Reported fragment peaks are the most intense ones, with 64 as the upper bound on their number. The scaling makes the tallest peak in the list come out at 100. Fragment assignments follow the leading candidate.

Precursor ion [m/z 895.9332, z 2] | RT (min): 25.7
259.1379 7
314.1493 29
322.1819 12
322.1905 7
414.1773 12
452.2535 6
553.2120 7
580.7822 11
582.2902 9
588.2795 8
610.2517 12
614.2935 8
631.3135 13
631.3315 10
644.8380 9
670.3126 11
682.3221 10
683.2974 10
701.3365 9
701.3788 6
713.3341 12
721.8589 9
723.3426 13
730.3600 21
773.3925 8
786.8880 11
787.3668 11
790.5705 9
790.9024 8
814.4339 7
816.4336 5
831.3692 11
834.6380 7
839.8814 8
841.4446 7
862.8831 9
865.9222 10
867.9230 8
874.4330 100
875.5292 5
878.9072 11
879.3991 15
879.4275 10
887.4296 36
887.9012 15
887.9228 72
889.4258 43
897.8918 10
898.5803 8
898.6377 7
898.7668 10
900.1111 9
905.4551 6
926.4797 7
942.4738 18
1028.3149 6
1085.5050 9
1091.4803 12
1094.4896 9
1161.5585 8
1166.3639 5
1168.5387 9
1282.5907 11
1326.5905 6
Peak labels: y(2) = 322.1905, y(7) = 814.4339, y(8) = 942.4738, y(10)²⁺ = 580.7822, y(11)²⁺ = 644.8380, b(5) = 631.3315, b(9) = 1091.4803, b(5)-NH3 = 614.2935, b(6)-NH3 = 701.3365, b(7)-H2O = 831.3692, b(11)-NH3 = 1282.5907, prec-NH3²⁺ = 887.4296
Putative peptide: LNM[Oxidation]QKSMQNHAAVFR
P(correct): 80%
Not ruled out: LNMQKSM[Oxidation]QNHAAVFR, 10%
Neutral mass: 1789.852 Da

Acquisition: Sample conditions: organism: Macaca fascicularis; material: sperm. Proteins were proteolysed with trypsin. Source instrument: timsTOF Pro.